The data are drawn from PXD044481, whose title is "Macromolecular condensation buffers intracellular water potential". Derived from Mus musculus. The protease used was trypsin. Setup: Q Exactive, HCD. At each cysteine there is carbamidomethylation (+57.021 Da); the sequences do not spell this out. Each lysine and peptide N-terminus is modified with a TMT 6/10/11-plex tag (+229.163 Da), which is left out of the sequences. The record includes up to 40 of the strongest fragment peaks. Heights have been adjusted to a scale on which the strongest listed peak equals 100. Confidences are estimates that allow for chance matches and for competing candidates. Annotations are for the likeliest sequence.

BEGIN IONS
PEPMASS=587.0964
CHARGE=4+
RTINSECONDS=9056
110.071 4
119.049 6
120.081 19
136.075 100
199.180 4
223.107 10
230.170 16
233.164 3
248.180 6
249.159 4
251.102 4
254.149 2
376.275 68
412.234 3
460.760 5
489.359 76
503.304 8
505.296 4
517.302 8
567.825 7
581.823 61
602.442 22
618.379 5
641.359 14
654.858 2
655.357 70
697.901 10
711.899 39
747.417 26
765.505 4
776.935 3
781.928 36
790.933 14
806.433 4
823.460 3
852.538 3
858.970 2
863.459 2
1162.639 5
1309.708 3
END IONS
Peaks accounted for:
376.275 → y1
489.359 → y2
602.442 → y3
765.505 → y4
852.538 → y5
823.460 → b5
412.234 → b5++
460.760 → b6++
517.302 → b7++
1162.639 → b8
581.823 → b8++
1309.708 → b9
655.357 → b9++
711.899 → b10++
747.417 → b11++
790.933 → b12++
806.433 → b5-NH3
781.928 → b12-H2O++
863.459 → b13-H2O++
223.107 → int SY-CO
251.102 → int SY
120.081 → Imm-F
136.075 → Imm-Y
230.170 → tag ion
Ranked matches:
1. ERPPNPIEFLASYLLK (confidence 0.99)
Mods: only the fixed ones; Intensity explained: 88%; Backbone bonds with an ion: 11 of 15; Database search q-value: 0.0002; Protein: Protein dpy-30 homolog (Dpy30, Q99LT0); Protein positions: 75-90; Observed mass: 2344.356 Da